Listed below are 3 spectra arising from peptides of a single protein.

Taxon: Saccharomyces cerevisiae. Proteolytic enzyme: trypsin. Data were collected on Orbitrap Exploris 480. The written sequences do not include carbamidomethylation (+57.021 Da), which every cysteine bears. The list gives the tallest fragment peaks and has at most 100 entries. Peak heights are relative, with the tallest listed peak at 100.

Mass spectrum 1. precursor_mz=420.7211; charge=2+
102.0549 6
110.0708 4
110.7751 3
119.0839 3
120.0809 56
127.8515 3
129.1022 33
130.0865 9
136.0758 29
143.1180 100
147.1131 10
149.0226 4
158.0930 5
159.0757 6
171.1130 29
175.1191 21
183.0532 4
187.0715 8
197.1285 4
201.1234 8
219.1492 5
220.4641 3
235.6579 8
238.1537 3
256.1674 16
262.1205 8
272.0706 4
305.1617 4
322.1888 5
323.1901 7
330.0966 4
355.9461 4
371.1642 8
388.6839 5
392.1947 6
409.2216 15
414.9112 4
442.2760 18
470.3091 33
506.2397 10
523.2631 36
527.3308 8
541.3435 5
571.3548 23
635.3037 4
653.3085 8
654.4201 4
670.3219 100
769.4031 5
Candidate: AVFNSFR
Match confidence: very strong
Annotated peaks:
y_1 175.1191
y_2 322.1888
y_3 409.2216
y_4 523.2631
y_5 670.3219
y_6 769.4031
b_2 171.1130
y_1-NH3 158.0930
y_2-NH3 305.1617
y_3-NH3 392.1947
y_4-NH3 506.2397
y_5-NH3 653.3085
a_2 143.1180
FN internal 262.1205
Imm-F 120.0809

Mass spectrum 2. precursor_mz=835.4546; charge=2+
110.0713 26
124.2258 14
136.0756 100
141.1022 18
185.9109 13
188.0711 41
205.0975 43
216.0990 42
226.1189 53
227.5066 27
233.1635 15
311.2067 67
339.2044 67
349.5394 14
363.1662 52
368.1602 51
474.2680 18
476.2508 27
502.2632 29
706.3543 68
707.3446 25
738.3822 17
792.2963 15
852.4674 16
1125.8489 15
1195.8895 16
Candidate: SQFLYVLIPAGIYW
Match confidence: very strong
Annotated peaks:
y_1 205.0975
y_2 368.1602
y_6 706.3543
b_2 216.0990
b_3 363.1662
b_4 476.2508
b_6 738.3822
PAG internal 226.1189
IPAG internal 339.2044
PAGIY internal 502.2632
Imm-Y 136.0756

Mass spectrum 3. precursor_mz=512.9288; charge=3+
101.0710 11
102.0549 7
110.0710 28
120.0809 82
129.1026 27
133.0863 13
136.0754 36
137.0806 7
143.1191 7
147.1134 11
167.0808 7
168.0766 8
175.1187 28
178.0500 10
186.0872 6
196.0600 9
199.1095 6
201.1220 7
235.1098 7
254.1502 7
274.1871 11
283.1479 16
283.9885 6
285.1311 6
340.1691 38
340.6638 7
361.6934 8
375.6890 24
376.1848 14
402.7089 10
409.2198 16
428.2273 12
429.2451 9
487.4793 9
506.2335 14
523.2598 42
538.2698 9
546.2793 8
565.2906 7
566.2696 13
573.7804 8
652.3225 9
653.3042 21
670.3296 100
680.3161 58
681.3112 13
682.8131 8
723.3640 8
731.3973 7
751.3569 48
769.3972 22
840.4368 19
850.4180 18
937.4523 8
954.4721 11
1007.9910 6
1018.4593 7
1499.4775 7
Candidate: QGIFHNAVFNSFR
Match confidence: very strong
Annotated peaks:
y_1 175.1187
y_3 409.2198
y_4 523.2598
y_5 670.3296
y_6 769.3972
y_7 840.4368
y_8 954.4721
y_9 2+ 546.2793
b_2 186.0872
y_4-NH3 506.2335
y_5-H2O 652.3225
y_5-NH3 653.3042
y_8-NH3 937.4523
b_2-H2O 168.0766
b_4-H2O 428.2273
b_5-H2O 565.2906
b_5-NH3 566.2696
b_5-H2O 2+ 283.1479
b_6-NH3 680.3161
b_6-H2O 2+ 340.1691
b_6-NH3 2+ 340.6638
b_7-NH3 751.3569
b_7-H2O 2+ 375.6890
b_7-NH3 2+ 376.1848
b_8-NH3 850.4180
a_1 101.0710
Imm-H 110.0710
Imm-F 120.0809

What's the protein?
Cytochrome b-c1 complex subunit 8, mitochondrial (QCR8, P08525).

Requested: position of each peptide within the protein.
QGIFHNAVFNSFR (38-50), AVFNSFR (44-50), SQFLYVLIPAGIYW (54-67).

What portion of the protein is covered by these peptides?
Of 94 residues, they cover 27 (29%).